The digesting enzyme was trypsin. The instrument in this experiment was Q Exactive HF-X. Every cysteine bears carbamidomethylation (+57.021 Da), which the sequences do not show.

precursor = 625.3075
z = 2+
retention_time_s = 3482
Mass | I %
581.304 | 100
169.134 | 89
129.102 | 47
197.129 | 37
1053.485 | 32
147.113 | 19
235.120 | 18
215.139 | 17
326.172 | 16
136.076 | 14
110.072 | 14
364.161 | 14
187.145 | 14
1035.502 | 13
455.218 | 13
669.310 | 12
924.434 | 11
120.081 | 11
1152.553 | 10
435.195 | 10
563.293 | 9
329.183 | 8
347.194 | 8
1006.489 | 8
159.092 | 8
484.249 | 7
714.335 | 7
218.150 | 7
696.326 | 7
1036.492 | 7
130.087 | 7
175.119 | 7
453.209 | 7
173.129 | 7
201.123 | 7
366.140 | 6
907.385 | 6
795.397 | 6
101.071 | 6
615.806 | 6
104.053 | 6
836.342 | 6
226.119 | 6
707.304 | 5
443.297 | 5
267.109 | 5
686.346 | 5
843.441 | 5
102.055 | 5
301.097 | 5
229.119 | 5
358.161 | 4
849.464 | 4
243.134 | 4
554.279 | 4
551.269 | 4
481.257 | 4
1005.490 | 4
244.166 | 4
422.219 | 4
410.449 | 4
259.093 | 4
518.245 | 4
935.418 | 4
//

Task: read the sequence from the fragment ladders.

The neutral mass of the precursor (m/z 625.3075, 2+) is 1248.600 Da.

The y series is read from the C-terminus and starts from water plus a proton (19.018):
y1 147.113: +128.095 = K
y2 218.150: +71.037 = A
y3 347.194: +129.044 = E
y4 484.249: +137.055 = H
y5 581.304: +97.055 = P
y6 696.326: +115.022 = D
y7 795.397: +99.071 = V
y8 924.434: +129.037 = E
y9 1053.485: +129.051 = E
y10 1152.553: +99.068 = V
Difference between MH+ and the last y ion: 97.05 = P

b ladder, starting at 1.007 for a proton, read from the N-terminus:
b2 197.129: +196.122 = a mass that would fit P + V
b3 326.172: +129.043 = E
b4 455.218: +129.046 = E
b5 554.279: +99.061 = V
b6 669.310: +115.031 = D

Record: peptide PVEEVDPHEAK, matched; mass 1248.599 Da, calculated.

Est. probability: 99%
Fragment matches: [(102.055, "E immonium"), (110.072, "H immonium"), (129.102, "y1-H2O"), (130.087, "y1-NH3"), (147.113, "y1"), (169.134, "a2"), (197.129, "b2"), (201.123, "y2-NH3"), (218.150, "y2"), (229.119, "internal-VE"), (235.120, "internal-PH"), (259.093, "internal-EE"), (267.109, "internal-HE"), (326.172, "b3"), (329.183, "y3-H2O"), (347.194, "y3"), (358.161, "internal-VEE"), (364.161, "internal-PHE"), (455.218, "b4"), (484.249, "y4"), (518.245, "y9-H2O 2+"), (554.279, "b5"), (563.293, "y5-H2O"), (581.304, "y5"), (669.310, "b6"), (696.326, "y6"), (795.397, "y7"), (924.434, "y8"), (1053.485, "y9"), (1152.553, "y10")]